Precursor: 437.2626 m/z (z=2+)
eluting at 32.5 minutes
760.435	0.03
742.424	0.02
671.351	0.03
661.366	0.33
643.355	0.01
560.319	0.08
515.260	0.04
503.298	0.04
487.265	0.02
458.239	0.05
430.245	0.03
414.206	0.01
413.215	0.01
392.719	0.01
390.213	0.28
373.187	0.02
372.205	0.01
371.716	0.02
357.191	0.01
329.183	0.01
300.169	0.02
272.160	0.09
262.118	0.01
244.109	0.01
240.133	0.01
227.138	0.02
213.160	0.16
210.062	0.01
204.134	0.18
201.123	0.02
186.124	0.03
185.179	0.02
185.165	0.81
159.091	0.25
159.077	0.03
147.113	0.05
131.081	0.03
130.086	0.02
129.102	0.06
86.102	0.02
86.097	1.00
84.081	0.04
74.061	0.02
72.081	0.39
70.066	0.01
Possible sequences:
  LVTGLWGK [99%]
Formula: C42H68N10O10; Calculated monoisotopic mass: 872.5120 Da; Backbone bonds with an ion: 7 of 7; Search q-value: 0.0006; Order taken from the database: none
Identified fragments:
147.113 → y1
204.134 → y2
390.213 → y3
503.298 → y4
560.319 → y5
661.366 → y6
760.435 → y7
213.160 → b2
129.102 → y1-H2O
130.086 → y1-NH3
186.124 → y2-H2O
373.187 → y3-NH3
643.355 → y6-H2O
742.424 → y7-H2O
371.716 → y7-H2O 2+
372.205 → y7-NH3 2+
185.165 → a2
131.081 → TG-CO internal
159.077 → TG internal
201.123 → VT internal
244.109 → WG internal
272.160 → TGL internal
300.169 → LW internal
357.191 → GLW internal
458.239 → TGLW internal
72.081 → Imm-V
74.061 → Imm-T
84.081 → Imm-K-NH3
86.097 → Imm-L/I
159.091 → Imm-W

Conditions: organism=Ursus arctos arctos. Sample details: material: blood plasma (EDTA); extract: 50K MWCO filter permeate. The proteins underwent trypsin digestion. The fragmentation method was HCD, and the measurements were made on Q Exactive HF.